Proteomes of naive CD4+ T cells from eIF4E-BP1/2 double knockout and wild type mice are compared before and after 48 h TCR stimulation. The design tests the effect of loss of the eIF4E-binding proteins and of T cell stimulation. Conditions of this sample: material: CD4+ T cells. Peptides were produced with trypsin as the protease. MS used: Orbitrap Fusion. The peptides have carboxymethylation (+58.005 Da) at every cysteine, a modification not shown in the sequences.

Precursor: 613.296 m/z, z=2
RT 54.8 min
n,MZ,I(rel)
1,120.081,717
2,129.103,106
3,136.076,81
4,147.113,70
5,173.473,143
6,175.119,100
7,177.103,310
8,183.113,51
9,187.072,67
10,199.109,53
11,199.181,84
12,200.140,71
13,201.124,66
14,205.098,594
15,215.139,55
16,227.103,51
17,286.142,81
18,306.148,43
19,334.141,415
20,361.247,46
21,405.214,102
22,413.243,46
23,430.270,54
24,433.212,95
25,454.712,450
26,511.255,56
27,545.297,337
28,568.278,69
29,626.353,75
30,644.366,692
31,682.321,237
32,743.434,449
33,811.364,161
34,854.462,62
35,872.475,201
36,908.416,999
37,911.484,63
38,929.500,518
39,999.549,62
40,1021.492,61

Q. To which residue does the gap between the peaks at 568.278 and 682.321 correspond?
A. With a residue mass of 114.043, asparagine (N) matches the gap of 114.043.

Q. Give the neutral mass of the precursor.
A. Computed: 1224.577 Da. Method: (m/z − 1.00728) × 2.

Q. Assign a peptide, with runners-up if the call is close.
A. GFLPENYTER
Confidence: 0.99

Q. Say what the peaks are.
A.
120.08  imm. F
136.08  imm. Y
175.12  y1
177.10  a2
199.11  int PE-CO
205.10  b2
227.10  int PE
405.21  y3
454.71  y7++
511.26  y8++
568.28  y4
682.32  y5
811.36  y6
908.42  y7
1021.49  y8

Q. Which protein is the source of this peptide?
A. Ubiquitin-associated and SH3 domain-containing protein A (Ubash3a, Q3V3E1), residues 291 to 300.

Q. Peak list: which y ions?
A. y1, y3, y4, y5, y6, y7 and y8.